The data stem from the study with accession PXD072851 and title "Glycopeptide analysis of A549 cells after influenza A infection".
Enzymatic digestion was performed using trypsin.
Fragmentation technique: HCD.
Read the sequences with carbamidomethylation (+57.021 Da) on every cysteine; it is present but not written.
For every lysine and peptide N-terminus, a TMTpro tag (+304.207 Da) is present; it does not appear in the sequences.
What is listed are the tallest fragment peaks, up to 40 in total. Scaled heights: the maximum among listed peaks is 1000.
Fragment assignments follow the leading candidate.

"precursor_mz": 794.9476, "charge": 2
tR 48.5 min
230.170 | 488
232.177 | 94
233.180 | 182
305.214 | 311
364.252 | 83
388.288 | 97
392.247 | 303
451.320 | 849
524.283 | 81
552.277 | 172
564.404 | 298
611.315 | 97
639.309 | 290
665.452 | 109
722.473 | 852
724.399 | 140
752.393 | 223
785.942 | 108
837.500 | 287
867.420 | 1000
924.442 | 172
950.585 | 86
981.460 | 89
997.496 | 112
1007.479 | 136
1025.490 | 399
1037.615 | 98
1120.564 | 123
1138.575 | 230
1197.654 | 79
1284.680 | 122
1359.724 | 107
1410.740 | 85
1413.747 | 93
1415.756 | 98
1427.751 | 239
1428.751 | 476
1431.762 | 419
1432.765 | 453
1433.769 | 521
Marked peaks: [(451.320, "y1"), (564.404, "y2"), (665.452, "y3"), (722.473, "y4"), (837.500, "y5"), (950.585, "y6"), (1037.615, "y7"), (1197.654, "y8"), (392.247, "b1"), (552.277, "b2"), (639.309, "b3"), (752.393, "b4"), (867.420, "b5"), (924.442, "b6"), (1025.490, "b7"), (1138.575, "b8"), (1007.479, "b7-H2O"), (1120.564, "b8-H2O"), (364.252, "a1"), (524.283, "a2"), (611.315, "a3"), (724.399, "a4"), (997.496, "a7"), (785.942, "parent-H2O++"), (305.214, "whole tag")]
Top hit: SCSLDGTIK (very strong)
Modifications: only the fixed ones
Elemental formula: C55[13C]14H119N13[15N]4O22S
Theoretical neutral mass: 1587.8787 Da
Precursor error: +1.2 ppm
Matched intensity: 65%
Species: Homo sapiens
Precursor neutral mass: 1587.881 Da